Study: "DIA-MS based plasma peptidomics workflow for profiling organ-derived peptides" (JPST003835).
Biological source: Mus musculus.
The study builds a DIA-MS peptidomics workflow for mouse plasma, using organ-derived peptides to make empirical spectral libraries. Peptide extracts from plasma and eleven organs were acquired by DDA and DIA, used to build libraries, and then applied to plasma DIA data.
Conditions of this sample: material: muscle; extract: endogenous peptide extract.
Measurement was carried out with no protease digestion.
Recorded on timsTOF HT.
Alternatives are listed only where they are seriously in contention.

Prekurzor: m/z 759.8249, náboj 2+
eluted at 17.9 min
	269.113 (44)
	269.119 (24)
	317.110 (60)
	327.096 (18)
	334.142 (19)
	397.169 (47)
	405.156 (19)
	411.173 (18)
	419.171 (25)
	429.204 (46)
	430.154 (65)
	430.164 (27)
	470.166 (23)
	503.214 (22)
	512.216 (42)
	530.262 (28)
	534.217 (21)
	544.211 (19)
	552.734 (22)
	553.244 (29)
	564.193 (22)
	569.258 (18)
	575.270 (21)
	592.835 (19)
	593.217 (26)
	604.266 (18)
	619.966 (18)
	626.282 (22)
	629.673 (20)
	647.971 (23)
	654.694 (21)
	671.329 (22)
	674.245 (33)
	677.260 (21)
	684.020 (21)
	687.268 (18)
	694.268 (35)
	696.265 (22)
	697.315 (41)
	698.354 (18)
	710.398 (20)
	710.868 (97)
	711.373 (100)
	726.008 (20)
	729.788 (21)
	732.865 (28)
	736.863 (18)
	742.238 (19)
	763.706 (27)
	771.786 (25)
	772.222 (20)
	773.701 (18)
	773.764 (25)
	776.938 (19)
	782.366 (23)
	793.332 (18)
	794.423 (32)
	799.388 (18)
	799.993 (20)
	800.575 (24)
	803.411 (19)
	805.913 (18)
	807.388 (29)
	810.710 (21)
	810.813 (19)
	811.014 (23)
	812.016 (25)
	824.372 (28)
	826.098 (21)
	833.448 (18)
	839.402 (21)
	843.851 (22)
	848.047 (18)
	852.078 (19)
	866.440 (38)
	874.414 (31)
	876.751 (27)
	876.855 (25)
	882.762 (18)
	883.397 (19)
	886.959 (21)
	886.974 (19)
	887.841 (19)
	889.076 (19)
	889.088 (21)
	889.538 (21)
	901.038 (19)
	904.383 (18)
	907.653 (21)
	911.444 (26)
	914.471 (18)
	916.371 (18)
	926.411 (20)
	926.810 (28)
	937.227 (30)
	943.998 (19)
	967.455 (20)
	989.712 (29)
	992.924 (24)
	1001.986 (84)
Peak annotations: 269.11 = y2 +SY | 397.17 = y3 +Q | 569.26 = y5 +AT | 697.32 = y6 +Q | 926.41 = y8 +TQ | 430.15 = b4 | 593.22 = b5 +Y | 694.27 = b6 +T
Putative IDs:
  (+42.01)-ASNDYTQQATQSY, probability 90%
Precursor mass error: +5.4 ppm
Matched intensity: 11%
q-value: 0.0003
Order not shown by the fragments: A1-D4, A9-T10, S12-Y13